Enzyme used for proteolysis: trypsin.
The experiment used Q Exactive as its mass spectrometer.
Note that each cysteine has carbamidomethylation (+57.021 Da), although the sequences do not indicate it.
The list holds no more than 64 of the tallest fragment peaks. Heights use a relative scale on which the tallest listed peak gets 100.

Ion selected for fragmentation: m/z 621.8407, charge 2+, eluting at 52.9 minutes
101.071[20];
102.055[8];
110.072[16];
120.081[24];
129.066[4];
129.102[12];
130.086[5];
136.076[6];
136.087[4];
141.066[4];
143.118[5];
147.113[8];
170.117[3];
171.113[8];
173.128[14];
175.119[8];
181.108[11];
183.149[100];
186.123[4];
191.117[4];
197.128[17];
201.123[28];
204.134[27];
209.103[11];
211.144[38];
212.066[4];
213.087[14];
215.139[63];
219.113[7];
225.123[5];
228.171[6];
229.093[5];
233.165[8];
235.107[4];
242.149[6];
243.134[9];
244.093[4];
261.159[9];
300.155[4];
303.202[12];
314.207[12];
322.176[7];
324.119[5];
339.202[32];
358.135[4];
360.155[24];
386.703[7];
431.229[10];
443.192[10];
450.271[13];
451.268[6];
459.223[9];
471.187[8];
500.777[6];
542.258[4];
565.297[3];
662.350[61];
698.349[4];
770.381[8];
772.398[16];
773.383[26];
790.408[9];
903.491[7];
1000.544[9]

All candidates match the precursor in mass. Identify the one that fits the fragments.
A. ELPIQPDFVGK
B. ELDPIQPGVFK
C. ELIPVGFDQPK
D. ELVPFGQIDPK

The answer is A, ELPIQPDFVGK. b and y ions matched in the spectrum: 11 for A, 5 for B, 5 for C and 4 for D.

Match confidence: 99%
Assigned peaks: 215.139 [a2], 662.350 [y6], 339.202 [internal PIQ], 204.134 [y2], 773.383 [y7-NH3], 360.155 [internal PDF], 120.081 [Imm-F], 101.071 [Imm-Q], 772.398 [y7-H2O], 450.271 [y4], 303.202 [y3], 129.102 [y1-H2O], 243.134 [b2], 1000.544 [y9], 790.408 [y7], 459.223 [internal PDFV], 102.055 [a1], 147.113 [y1], 903.491 [y8], 386.703 [y7-H2O^2+], 322.176 [b3-H2O], 500.777 [y9^2+], 225.123 [b2-H2O], 130.086 [y1-NH3], 186.123 [y2-H2O], 698.349 [internal PIQPDF], 565.297 [y5]